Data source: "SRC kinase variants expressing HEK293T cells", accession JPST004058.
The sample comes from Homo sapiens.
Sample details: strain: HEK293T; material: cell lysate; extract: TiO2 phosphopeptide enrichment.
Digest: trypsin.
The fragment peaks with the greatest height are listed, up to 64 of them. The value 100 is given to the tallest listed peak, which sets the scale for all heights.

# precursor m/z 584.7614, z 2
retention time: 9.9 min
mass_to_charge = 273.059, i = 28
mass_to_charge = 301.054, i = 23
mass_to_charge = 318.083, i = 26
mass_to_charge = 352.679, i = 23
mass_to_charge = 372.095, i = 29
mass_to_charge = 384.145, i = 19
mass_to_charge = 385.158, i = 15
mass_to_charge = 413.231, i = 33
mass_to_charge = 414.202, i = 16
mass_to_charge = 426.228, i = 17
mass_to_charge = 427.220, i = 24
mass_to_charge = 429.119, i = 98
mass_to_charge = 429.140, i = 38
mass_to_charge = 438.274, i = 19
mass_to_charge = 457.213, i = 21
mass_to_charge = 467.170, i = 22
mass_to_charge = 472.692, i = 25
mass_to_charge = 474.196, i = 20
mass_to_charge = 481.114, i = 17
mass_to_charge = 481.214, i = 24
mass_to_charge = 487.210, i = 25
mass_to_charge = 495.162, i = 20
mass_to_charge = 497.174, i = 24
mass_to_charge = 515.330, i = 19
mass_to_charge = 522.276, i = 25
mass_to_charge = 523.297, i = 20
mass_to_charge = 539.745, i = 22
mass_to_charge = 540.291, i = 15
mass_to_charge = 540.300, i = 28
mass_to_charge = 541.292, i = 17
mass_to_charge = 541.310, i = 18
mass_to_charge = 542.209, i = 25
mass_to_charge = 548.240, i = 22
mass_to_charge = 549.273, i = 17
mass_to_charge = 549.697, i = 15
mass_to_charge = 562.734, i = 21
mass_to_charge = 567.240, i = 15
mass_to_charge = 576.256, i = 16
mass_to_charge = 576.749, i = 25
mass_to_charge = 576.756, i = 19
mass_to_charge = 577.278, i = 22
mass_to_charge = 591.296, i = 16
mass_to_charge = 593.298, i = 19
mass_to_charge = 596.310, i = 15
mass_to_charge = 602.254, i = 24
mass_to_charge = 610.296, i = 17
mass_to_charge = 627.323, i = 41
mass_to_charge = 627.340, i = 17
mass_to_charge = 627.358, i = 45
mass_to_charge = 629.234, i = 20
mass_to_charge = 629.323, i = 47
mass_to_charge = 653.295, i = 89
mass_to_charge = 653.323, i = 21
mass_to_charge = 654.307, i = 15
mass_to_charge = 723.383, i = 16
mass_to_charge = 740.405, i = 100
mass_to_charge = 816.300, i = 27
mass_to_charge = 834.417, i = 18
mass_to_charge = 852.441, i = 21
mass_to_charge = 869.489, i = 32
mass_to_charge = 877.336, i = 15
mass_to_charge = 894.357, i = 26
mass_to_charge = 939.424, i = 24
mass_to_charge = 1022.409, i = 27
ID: GY(ph)QLSQHQK
ID confidence: confident
PTMs: phosphorylation on Y2
Monoisotopic mass: 1167.5074 Da
Precursor mass error: +0.7 ppm
Matched intensity: 33%
Source protein: Zinc finger protein 331 (ZNF331, Q9NQX6)
Position in protein: 143-151
Measured neutral mass: 1167.508 Da
Residues the ladder does not order: G1-Y2, Q6-H7
Fragment assignments:
273.059,a2
301.054,b2
426.228,y7-17^2
429.119,b3
481.214,internal SQHQ
522.276,y4-18
540.291,y4
542.209,b4
576.256,p-17^2
576.756,p-17^2 iso1
610.296,y5-17
627.323,y5
629.234,b5
723.383,y6-17
740.405,y6
877.336,b7-17
894.357,b7
1022.409,b8